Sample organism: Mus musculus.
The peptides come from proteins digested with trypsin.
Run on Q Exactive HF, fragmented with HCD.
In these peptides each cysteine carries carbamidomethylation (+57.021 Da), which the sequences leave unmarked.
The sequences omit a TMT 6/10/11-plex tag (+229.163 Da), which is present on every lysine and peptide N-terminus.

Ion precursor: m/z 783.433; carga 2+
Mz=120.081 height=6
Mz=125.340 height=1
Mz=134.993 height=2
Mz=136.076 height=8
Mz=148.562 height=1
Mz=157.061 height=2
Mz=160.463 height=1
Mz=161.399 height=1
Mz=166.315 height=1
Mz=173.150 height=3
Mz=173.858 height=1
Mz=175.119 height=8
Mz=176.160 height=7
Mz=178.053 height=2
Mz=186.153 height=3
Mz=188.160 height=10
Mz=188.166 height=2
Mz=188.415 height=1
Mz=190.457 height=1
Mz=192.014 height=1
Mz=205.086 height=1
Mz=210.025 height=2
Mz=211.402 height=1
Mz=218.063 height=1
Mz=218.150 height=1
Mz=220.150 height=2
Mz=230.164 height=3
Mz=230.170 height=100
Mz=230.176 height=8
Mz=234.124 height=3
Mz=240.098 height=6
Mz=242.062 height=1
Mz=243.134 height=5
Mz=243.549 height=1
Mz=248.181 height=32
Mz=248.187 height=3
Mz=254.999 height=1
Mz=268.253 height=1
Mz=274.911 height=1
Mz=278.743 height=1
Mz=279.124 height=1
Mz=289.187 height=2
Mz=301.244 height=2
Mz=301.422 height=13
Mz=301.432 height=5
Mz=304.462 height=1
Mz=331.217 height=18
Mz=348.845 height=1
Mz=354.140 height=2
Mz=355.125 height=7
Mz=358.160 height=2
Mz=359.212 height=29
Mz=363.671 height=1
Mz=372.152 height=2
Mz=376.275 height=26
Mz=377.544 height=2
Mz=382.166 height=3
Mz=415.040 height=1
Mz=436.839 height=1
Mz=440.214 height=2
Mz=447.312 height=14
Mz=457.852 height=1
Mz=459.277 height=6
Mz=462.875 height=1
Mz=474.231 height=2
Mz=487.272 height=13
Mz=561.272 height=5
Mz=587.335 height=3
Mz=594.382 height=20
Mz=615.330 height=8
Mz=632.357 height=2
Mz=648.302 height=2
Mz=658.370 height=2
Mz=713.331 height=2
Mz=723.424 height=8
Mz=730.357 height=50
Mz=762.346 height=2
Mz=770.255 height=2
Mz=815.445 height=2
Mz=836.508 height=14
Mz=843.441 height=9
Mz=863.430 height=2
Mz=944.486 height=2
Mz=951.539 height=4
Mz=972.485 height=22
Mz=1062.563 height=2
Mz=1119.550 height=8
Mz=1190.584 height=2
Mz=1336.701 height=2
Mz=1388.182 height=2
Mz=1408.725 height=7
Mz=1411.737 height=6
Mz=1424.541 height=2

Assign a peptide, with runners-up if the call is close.
#1 EQQDLEFAK | very strong, 99%

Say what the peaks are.
intact tag: 230.170
b4: 730.357
b1: 359.212
y1: 376.275
b6: 972.485
y3: 594.382
a1: 331.217
y2: 447.312
y5: 836.508
b2: 487.272
b5: 843.441
b7: 1119.550
y4: 723.424
b3: 615.330
a2: 459.277
F immonium: 120.081
int LE: 243.134
y6: 951.539
a3: 587.335
a6: 944.486
int QQD: 372.152
a5: 815.445
b4-NH3: 713.331
b8: 1190.584
y7-NH3: 1062.563
int DLE: 358.160

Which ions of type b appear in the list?
b1, b2, b3, b4, b5, b6, b7 and b8.

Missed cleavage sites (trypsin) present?
It has none.

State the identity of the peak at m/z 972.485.
The annotation at m/z 972.485 is b6, which stands for the first 6 residues (EQQDLE), charge 1+.